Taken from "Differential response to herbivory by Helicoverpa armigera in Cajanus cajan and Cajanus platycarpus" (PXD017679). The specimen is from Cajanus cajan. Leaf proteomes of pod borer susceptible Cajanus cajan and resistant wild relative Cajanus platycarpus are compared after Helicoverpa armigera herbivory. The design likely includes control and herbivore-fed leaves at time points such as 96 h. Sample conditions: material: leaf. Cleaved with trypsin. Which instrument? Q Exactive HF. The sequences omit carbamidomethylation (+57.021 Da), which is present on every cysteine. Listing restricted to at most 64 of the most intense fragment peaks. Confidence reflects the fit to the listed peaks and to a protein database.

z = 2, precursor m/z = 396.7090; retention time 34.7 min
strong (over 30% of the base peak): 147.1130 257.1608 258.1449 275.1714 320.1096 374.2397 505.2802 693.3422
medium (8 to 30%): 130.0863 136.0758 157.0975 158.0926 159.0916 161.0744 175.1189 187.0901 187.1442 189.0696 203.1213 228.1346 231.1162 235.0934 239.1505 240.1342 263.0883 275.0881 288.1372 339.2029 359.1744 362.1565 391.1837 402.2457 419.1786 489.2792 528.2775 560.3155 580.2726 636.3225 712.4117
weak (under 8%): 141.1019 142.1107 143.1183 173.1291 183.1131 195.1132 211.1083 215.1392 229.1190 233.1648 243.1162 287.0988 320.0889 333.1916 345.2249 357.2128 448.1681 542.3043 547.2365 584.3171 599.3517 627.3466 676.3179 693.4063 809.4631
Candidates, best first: {"VGMMVQK": 0.99}
Modifications: none
Theoretical neutral mass: 791.4034 Da
Precursor error: +0.1 ppm
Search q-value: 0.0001
Protein match: aldehyde dehydrogenase (NAD(+)) (KK1_034839, A0A151RMA7)
Protein's organism: Cajanus cajan
Measured neutral mass: 791.403 Da
Residues whose order the peaks leave open: none
Assigned peaks:
m/z 693.3422: y6
m/z 258.1449: y2-NH3
m/z 320.1096: int(GMM)
m/z 257.1608: y2-H2O
m/z 275.1714: y2
m/z 505.2802: y4
m/z 374.2397: y3
m/z 147.1130: y1
m/z 636.3225: y5
m/z 228.1346: int(VQ)
m/z 157.0975: b2
m/z 203.1213: int(MV-CO)
m/z 419.1786: b4
m/z 130.0863: y1-NH3
m/z 263.0883: int(MM)
m/z 189.0696: int(GM)
m/z 235.0934: int(MM-CO)
m/z 161.0744: int(GM-CO)
m/z 359.1744: int(MVQ)
m/z 391.1837: a4
m/z 231.1162: int(MV)
m/z 288.1372: b3
m/z 362.1565: int(MMV)
m/z 676.3179: y6-NH3
m/z 357.2128: y3-NH3